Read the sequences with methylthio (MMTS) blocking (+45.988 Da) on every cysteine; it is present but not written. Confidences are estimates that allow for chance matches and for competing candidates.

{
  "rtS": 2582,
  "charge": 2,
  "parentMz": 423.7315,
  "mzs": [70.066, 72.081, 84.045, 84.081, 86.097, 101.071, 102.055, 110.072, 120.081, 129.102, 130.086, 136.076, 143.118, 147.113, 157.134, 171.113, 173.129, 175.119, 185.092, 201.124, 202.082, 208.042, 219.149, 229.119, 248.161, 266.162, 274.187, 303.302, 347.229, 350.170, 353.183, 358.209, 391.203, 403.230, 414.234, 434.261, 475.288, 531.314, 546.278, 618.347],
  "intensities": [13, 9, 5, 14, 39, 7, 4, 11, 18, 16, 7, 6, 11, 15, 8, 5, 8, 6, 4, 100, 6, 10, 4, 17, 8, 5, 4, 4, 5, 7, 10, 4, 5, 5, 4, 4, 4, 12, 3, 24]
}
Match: DISPSVTK
Posterior probability: 0.99
Mods: none; Precursor error: -1.2 ppm; Explained intensity: 65%; Cleavages seen: 6 of 7; Source protein: RING1 and YY1-binding protein (Rybp, Q8CCI5); Location: 97-104; Neutral mass: 845.448 Da
Assigned peaks: 147.11 y1 | 248.16 y2 | 347.23 y3 | 434.26 y4 | 531.31 y5 | 266.16 y5²⁺ | 618.35 y6 | 229.12 b2 | 129.10 y1-H2O | 130.09 y1-NH3 | 201.12 a2 | 185.09 internal SP | 70.07 imm(P) | 72.08 imm(V) | 84.08 imm(K-NH3) | 86.10 imm(L/I)

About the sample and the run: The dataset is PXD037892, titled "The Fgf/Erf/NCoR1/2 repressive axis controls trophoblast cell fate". The sample analysed here came from Mus musculus. Sample conditions: strain: TSGFP trophoblast stem cell line; material: trophoblast stem cells; genotype: Tbl1x-3xFlag overexpression; treatment: PD0325901; dose: 3 µM; extract: anti-FLAG co-immunoprecipitation of nuclear extract, on-bead digest; method: Q Exactive HF. Proteins were subjected to digestion with trypsin. Tandem mass spectra were obtained by HCD.